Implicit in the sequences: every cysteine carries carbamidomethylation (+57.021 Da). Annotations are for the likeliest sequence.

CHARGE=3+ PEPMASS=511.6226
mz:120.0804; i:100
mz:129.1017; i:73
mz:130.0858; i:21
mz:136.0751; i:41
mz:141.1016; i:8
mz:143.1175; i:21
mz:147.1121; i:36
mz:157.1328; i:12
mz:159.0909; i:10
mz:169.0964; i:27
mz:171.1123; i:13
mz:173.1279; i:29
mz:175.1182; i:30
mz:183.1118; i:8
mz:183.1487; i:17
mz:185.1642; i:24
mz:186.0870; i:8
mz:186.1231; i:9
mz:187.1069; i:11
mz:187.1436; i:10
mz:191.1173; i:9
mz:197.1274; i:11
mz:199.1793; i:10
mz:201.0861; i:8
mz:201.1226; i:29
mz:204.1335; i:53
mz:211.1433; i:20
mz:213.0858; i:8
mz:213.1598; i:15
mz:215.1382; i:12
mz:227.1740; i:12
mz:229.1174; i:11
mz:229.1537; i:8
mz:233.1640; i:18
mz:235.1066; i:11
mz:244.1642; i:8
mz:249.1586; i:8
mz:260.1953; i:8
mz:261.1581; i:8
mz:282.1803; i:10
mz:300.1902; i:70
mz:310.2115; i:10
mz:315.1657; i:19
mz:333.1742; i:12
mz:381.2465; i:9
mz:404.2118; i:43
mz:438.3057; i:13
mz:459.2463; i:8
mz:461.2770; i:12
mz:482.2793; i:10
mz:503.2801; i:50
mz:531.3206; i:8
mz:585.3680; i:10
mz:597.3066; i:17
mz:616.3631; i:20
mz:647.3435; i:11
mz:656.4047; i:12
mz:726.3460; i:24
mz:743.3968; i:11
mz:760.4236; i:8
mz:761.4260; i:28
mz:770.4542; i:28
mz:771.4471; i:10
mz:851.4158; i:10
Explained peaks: 147.11 = y1 +K | 204.13 = y2 +G | 333.17 = y3 +E | 404.21 = y4 +A | 503.28 = y5 +V | 616.36 = y6 +L | 438.31 = b4 | 585.37 = b5 +F | 656.40 = b6 +A | 770.45 = b7 +N | 459.25 = b8++ +M[+15.9949] | 129.10 = y1-H2O | 130.09 = y1-NH3 | 186.12 = y2-H2O | 187.11 = y2-NH3 | 315.17 = y3-H2O | 211.14 = b4-NH3++ | 310.21 = PLV internal | 120.08 = imm. F
Peptide: KPLVFANM[+15.9949]LVAEGK (prob. 99%)
Modifications: oxidation on M8
Chemical formula: C70H117N17O19S
Calculated monoisotopic mass: 1531.8432 Da
Precursor mass error: +1.8 ppm

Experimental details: The peptides come from proteins digested with trypsin. Fragmentation was carried out by HCD, with Q Exactive Plus as the instrument.